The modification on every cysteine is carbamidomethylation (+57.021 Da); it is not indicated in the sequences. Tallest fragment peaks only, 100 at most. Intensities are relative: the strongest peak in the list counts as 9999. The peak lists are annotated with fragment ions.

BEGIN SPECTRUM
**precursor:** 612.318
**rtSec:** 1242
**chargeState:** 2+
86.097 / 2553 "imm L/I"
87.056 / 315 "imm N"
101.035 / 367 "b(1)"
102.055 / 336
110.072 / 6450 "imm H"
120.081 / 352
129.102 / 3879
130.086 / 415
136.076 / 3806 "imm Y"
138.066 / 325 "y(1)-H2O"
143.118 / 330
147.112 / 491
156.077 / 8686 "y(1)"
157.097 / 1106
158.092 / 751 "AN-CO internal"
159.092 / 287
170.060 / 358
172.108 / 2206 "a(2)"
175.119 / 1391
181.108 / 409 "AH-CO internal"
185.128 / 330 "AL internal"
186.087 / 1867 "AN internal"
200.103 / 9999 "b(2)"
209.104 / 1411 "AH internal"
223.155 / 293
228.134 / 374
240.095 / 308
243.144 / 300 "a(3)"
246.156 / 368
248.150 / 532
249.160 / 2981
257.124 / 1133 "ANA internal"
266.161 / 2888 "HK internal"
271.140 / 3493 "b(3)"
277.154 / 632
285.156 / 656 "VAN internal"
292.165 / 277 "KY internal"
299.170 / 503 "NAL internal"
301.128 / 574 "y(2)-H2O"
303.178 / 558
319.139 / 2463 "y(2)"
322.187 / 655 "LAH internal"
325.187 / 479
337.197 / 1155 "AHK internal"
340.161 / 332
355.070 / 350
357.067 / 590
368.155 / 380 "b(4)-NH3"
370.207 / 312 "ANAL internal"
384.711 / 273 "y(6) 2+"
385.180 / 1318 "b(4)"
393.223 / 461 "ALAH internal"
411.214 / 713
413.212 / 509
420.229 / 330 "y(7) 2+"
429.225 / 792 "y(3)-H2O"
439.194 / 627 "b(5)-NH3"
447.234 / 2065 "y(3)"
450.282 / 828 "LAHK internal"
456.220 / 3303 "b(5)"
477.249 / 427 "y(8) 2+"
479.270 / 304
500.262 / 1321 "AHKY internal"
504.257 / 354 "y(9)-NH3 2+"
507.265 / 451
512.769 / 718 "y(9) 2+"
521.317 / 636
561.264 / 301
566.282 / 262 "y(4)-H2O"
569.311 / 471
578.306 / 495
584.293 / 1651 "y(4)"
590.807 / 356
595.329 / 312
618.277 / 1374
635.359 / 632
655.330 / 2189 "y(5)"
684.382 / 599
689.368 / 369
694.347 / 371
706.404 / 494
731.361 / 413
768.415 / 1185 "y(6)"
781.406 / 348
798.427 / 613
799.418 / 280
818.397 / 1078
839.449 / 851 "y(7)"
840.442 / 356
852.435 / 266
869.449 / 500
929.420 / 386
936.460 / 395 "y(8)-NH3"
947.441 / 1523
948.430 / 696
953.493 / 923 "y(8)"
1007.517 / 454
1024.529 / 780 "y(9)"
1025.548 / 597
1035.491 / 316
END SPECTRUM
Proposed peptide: [Carbamyl]-GVANALAHKYH (secure, 99%)
Molecular formula: C54H82N18O15 | Calculated monoisotopic mass: 1222.6207 Da | Share of listed intensity explained: 70% | Cleavages seen: 10 of 10 | Observed mass: 1222.621 Da

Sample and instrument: The analysed material came from Homo sapiens. Sample details: material: lung tissue; clinical group: lung squamous cell carcinoma tumor; method: label-free LC-MS/MS, Q Exactive, basic reversed-phase fractionation; fraction: bRPLC fraction 03. The experiment used HCD for fragmentation.